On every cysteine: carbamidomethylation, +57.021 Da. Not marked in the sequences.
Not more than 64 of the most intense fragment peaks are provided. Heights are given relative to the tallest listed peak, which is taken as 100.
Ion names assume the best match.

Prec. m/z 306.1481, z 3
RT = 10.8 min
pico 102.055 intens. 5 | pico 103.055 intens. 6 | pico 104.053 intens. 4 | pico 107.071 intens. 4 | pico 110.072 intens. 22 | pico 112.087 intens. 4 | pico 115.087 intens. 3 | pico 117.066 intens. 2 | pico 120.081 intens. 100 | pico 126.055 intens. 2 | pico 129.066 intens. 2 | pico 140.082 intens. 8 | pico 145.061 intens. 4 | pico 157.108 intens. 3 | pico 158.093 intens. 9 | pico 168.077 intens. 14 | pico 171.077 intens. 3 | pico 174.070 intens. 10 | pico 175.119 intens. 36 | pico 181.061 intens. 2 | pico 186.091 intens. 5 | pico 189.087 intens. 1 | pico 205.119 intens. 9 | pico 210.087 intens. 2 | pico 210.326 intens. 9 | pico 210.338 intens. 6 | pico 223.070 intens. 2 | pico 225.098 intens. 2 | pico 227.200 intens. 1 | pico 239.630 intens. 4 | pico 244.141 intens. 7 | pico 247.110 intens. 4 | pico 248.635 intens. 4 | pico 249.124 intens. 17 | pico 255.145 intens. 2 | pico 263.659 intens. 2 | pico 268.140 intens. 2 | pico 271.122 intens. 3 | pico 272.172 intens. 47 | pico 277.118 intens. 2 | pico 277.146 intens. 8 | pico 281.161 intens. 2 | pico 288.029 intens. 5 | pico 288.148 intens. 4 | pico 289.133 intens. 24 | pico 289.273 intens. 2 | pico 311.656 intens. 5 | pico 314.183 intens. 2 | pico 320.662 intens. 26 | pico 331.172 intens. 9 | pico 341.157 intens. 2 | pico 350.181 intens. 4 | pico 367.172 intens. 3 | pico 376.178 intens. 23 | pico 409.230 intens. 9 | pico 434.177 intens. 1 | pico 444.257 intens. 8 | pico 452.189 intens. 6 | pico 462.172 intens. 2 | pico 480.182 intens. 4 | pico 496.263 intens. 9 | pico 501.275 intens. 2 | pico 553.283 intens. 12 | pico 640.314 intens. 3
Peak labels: 175.12 (y1); 272.17 (y2); 409.23 (y3); 205.12 (y3^2+); 496.26 (y4); 248.64 (y4^2+); 553.28 (y5); 277.15 (y5^2+); 640.31 (y6); 320.66 (y6^2+); 277.12 (b2); 157.11 (y1-H2O); 158.09 (y1-NH3); 255.15 (y2-NH3); 239.63 (y4-H2O^2+); 268.14 (y5-H2O^2+); 311.66 (y6-H2O^2+); 376.18 (y7-H2O^2+); 249.12 (a2); 117.07 (internal-SG-CO); 145.06 (internal-SG); 225.10 (internal-SH); 102.06 (immonium E); 110.07 (immonium H); 112.09 (immonium R-NH3); 120.08 (immonium F)
Top candidate: FESGSHPR, secure, 99%
PTMs: none; Calculated mass: 915.4199 Da; Precursor mass error: +2.8 ppm; Share of listed intensity explained: 67%; From protein: Guanylate cyclase soluble subunit alpha-2 (GUCY1A2, P33402); Measured neutral mass: 915.422 Da; Stretches of unproven order: F1-E2

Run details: Organism: Homo sapiens. Experimental condition: strain: U2OS; material: cells; method: Q Exactive HF; fraction: F1. Proteins were proteolysed with trypsin. The spectra were recorded with HCD fragmentation.